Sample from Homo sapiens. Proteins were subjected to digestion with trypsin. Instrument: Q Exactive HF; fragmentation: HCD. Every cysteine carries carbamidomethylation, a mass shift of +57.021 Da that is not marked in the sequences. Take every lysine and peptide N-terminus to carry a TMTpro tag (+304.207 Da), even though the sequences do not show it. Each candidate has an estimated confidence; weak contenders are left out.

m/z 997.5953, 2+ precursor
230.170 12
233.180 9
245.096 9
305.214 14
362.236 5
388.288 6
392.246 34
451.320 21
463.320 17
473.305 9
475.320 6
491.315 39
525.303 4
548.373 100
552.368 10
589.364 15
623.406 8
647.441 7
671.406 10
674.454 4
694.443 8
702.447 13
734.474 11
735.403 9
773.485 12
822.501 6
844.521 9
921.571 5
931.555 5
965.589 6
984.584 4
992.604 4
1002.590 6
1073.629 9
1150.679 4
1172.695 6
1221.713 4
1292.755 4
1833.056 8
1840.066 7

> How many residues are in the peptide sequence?
15 residues.

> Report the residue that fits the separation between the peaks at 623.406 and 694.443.
The two peaks differ by 71.037; this matches alanine (A), residue mass 71.037.

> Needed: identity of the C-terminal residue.
The residue is lysine (K).

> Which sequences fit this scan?
GLNIAASAAVQAATK (secure)

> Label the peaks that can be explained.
{"451.32": "y1", "552.37": "y2", "623.41": "y3", "694.44": "y4", "822.50": "y5", "921.57": "y6", "992.60": "y7", "1150.68": "y9", "1221.71": "y10", "1292.76": "y11", "362.24": "b1", "475.32": "b2", "589.36": "b3", "702.45": "b4", "773.49": "b5", "844.52": "b6", "931.56": "b7", "1002.59": "b8", "1073.63": "b9", "1172.70": "b10", "984.58": "b8-H2O", "674.45": "a4", "305.21": "whole tag"}

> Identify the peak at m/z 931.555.
It is b7 at m/z 931.555: the first 7 residues (GLNIAAS), charge 1+.

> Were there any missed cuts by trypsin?
No, none.

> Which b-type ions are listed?
b1, b2, b3, b4, b5, b6, b7, b8, b9 and b10.